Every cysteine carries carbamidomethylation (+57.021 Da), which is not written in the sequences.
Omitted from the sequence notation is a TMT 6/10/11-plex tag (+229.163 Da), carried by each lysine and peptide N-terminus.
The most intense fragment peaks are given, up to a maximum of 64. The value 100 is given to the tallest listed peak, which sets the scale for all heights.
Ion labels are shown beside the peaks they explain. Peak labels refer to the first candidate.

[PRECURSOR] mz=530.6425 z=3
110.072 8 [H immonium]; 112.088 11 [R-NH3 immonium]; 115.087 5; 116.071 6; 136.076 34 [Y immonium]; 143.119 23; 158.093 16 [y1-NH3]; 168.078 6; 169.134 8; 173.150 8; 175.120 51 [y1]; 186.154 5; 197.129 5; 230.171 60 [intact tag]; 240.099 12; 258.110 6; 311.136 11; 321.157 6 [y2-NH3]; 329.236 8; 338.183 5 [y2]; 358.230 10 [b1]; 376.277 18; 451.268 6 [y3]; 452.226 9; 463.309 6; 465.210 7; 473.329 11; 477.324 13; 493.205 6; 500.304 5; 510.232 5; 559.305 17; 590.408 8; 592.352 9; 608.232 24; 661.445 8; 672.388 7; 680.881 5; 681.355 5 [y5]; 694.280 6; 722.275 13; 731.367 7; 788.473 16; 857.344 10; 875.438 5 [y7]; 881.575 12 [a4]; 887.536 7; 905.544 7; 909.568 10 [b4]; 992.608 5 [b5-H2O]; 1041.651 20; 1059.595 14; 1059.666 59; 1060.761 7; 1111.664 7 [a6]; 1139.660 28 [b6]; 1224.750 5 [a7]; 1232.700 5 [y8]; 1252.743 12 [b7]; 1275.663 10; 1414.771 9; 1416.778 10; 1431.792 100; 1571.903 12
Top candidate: QKGHTELYR
Conf.: 80%
Measured neutral mass: 1588.906 Da

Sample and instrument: The sample under study is from Cupriavidus necator H16. Proteins were digested with trypsin. Instrument for these spectra: Q Exactive. Fragment peaks have been charge-reduced to 1+ wherever their charge could be determined.